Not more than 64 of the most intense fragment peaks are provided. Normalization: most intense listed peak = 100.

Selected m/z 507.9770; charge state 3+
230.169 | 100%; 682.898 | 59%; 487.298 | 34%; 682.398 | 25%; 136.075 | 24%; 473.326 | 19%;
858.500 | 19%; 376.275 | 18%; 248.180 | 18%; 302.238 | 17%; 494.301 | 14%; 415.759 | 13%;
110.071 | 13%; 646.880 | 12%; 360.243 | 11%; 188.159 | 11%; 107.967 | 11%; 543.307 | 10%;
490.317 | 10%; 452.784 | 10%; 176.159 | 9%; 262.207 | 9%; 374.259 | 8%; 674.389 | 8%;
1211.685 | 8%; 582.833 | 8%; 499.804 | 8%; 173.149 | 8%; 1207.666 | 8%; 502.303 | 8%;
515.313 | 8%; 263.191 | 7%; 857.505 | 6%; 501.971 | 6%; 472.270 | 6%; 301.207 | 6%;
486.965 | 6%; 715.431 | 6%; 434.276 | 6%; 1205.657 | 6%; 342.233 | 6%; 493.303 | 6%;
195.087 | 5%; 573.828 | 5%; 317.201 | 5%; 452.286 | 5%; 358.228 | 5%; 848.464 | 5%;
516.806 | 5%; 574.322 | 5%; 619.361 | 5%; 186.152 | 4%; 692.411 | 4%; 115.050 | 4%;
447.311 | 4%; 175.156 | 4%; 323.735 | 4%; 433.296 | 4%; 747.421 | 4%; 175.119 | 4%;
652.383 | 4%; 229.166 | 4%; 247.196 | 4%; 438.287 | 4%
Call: (tmt)-SK(tmt)TQENK(tmt) - 90%
Chemical formula: C57[13C]12H119N14[15N]3O20
Monoisotopic mass: 1520.9131 Da
Precursor error: -2.6 ppm
Matched intensity: 25%
Neutral mass: 1520.909 Da
Ion assignments: 230.169 is cleaved tag; 317.201 is b1; 376.275 is y1; 452.286 is b4++; 490.317 is y2; 501.971 is precursor-H2O+++; 502.303 is precursor-NH3+++; 516.806 is b5++; 573.828 is b6++; 619.361 is y3; 747.421 is y4; 848.464 is y5

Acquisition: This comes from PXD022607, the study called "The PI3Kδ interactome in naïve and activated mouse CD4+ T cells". Sample origin: Mus musculus. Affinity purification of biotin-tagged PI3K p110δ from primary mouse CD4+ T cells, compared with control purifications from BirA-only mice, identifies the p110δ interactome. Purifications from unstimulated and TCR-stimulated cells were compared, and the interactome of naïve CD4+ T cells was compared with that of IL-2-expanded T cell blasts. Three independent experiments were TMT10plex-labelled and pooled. Experimental condition: material: CD4+ T cell blasts; extract: streptavidin affinity purification; mixed: p110δ-AviTag vs control pull-down, unstimulated vs TCR-stimulated. The peptides result from digestion with trypsin. Measured on Q Exactive Plus (HCD).